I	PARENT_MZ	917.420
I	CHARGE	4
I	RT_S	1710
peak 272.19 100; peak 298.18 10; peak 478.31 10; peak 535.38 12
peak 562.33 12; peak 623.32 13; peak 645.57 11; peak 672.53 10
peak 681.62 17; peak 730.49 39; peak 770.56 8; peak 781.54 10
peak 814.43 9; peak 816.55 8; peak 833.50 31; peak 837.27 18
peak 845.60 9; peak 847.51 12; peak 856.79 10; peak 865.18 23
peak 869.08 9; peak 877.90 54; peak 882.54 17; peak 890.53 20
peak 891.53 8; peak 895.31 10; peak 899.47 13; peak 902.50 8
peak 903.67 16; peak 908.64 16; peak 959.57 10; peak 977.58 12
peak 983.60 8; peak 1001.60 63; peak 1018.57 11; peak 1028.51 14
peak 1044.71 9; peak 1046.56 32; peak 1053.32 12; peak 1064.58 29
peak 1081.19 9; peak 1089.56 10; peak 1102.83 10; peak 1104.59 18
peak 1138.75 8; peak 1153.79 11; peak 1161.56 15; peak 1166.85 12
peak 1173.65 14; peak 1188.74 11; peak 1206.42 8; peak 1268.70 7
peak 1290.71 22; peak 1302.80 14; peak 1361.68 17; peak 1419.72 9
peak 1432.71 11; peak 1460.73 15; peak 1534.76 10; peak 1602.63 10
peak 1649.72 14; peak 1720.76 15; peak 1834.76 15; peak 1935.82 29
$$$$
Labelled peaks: {"y2": 272.19, "b4": 478.31, "b5": 535.38, "y5": 623.32, "b15++": 681.62, "y21-H2O+++ or b16++": 730.49, "b17++ or y15++": 781.54, "y7 or b9": 833.50, "b19-H2O++": 865.18, "b10": 890.53, "b10 isotope": 891.53, "y17++": 903.67, "b11-H2O": 959.57, "b11": 977.58, "y9-H2O": 983.60, "y9": 1001.60, "b22-H2O++ or y20-H2O++": 1044.71, "b12-H2O": 1046.56, "y20++ or b22++": 1053.32, "b12": 1064.58, "y22++": 1153.79, "b13": 1161.56, "y11": 1173.65, "b14": 1290.71, "b15": 1361.68, "y14": 1432.71, "b16": 1460.73}
Top hit: LHNLGPGGSGSSPEAVTNADDEEGSDGDPAPIHVDPR, 0.99
Chemical formula: C151H232N46O61
Theoretical neutral mass: 3665.6466 Da
Intensity explained: 55%
Cleavages seen: 15 of 36
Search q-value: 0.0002
Neutral mass: 3665.651 Da

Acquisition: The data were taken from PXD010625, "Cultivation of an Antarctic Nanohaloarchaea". Peptides were generated by digestion with trypsin. Data acquired on Orbitrap Fusion Lumos. Low-resolution MS/MS; allow 0.5 m/z on fragment masses.